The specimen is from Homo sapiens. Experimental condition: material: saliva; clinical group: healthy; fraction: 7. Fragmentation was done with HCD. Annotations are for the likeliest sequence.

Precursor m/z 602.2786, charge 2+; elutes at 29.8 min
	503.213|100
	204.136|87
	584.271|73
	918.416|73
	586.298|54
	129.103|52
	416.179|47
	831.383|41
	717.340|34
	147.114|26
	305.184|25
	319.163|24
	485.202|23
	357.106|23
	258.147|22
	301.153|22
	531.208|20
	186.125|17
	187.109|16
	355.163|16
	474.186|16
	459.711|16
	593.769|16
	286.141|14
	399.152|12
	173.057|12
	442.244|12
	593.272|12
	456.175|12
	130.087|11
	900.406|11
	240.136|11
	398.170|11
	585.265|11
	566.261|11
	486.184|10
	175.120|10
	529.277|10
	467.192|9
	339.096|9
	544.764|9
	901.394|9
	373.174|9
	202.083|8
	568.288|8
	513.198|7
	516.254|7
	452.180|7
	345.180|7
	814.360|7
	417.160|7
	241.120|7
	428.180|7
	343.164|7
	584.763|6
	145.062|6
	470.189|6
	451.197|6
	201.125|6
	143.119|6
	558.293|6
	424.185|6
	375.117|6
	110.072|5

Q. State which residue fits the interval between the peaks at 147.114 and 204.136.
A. Delta = 57.022; match: glycine (G) (residue mass 57.021).

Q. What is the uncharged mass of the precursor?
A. By the relation M = (m/z − 1.00728) × 2, M is 1202.543 Da.

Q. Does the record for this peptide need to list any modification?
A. Yes, it bears deamidation on N1.

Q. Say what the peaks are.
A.
| m/z | ion |
|---|---|
| 204.136 | y2 |
| 918.416 | y9 |
| 586.298 | y6 |
| 129.103 | y1-18 |
| 831.383 | y8 |
| 717.340 | y7 |
| 147.114 | y1 |
| 305.184 | y3 |
| 258.147 | a3 |
| 186.125 | y2-18 |
| 187.109 | y2-17 |
| 355.163 | b4-18 |
| 459.711 | y9^2 |
| 593.769 | p-17^2 |
| 286.141 | b3 |
| 173.057 | b2 |
| 442.244 | y4 |
| 593.272 | p-18^2 |
| 130.087 | y1-17 |
| 900.406 | y9-18 |
| 529.277 | y5 |
| 544.764 | y11^2 |
| 901.394 | y9-17 |
| 373.174 | b4 |
| 202.083 | int(SN) |
| 568.288 | y6-18 |
| 516.254 | y10^2 |
| 345.180 | a4 |
| 814.360 | y8-17 |
| 145.062 | a2 |
| 470.189 | b5-17 |
| 451.197 | y9-17^2 |
| 201.125 | int(LS) |
| 110.072 | immonium H |

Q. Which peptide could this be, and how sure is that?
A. N[Deamidated]GLSNMGSHTGK
Confidence in the match: 0.99
Competing matches: none close

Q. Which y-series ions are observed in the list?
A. y1, y2, y3, y4, y5, y6, y7, y8, y9, y10 and y11.